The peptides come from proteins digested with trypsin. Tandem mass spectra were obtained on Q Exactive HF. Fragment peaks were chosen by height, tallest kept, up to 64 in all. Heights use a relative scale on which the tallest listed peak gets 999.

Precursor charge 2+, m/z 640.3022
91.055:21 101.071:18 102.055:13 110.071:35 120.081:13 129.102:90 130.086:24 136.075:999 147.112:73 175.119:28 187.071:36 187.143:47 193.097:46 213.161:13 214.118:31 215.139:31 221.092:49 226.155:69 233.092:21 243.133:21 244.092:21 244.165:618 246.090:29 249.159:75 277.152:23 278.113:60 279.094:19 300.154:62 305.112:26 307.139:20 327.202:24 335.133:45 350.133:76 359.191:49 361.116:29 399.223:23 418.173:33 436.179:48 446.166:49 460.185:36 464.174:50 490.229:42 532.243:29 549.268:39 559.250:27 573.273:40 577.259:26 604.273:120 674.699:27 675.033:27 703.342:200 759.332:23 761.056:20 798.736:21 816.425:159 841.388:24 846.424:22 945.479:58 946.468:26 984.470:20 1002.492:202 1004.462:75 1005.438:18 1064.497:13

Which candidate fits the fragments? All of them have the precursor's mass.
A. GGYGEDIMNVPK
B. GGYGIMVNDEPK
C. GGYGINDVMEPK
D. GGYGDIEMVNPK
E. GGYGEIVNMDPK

Best fit: E
The number of matched b and y ions is 8 for A, 6 for B, 6 for C, 6 for D and 12 for E.

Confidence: very high
Annotation: 102.055 is E immonium, 129.102 is y1-H2O, 130.086 is y1-NH3, 136.075 is Y immonium, 147.112 is y1, 187.071 is int(GE), 193.097 is int(GY-CO), 213.161 is int(IV), 214.118 is int(VN), 215.139 is int(EI-CO), 221.092 is int(GY), 226.155 is y2-H2O, 243.133 is int(EI), 244.165 is y2, 246.090 is int(NM), 278.113 is b3, 300.154 is int(GEI), 307.139 is a4, 327.202 is int(IVN), 335.133 is b4, 350.133 is int(YGE), 359.191 is y3, 361.116 is int(NMD), 399.223 is int(GEIV), 436.179 is a5, 446.166 is b5-H2O, 460.185 is int(VNMD), 464.174 is b5, 490.229 is y4, 549.268 is a6, 559.250 is b6-H2O, 577.259 is b6, 604.273 is y5, 703.342 is y6, 816.425 is y7, 984.470 is y9-H2O, 1002.492 is y9